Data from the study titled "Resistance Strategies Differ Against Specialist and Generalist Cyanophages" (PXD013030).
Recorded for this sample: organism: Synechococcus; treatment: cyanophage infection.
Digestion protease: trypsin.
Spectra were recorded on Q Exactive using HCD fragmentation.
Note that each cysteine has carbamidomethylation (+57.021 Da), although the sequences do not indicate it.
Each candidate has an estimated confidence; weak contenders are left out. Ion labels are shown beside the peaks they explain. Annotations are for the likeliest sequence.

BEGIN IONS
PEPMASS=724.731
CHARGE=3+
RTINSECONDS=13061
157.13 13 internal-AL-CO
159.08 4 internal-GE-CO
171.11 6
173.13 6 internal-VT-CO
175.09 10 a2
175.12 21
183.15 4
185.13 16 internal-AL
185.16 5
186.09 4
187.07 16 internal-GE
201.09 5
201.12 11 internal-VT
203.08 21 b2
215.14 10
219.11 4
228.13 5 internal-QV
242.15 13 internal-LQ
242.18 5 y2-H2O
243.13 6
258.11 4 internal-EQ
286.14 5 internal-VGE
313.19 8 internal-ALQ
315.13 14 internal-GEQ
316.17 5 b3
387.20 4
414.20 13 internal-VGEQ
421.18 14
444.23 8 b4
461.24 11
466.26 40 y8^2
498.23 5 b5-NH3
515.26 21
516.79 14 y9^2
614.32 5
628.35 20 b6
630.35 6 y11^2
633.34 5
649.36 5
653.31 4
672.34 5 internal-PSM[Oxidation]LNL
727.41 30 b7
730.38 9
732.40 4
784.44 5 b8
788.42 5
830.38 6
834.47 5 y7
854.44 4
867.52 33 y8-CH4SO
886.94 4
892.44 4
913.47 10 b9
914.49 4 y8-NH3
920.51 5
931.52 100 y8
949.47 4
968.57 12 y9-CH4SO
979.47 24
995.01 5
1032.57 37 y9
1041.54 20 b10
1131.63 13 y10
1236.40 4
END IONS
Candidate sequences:
  MALQALVGEQVTPSM[Oxidation]LNLLK - almost certain, 99%
Mods: oxidation on M15; Chemical formula: C95H166N24O29S2; Explained intensity: 72%; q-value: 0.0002; Residues the ladder does not order: M1-A2, A5-L6, S14-K20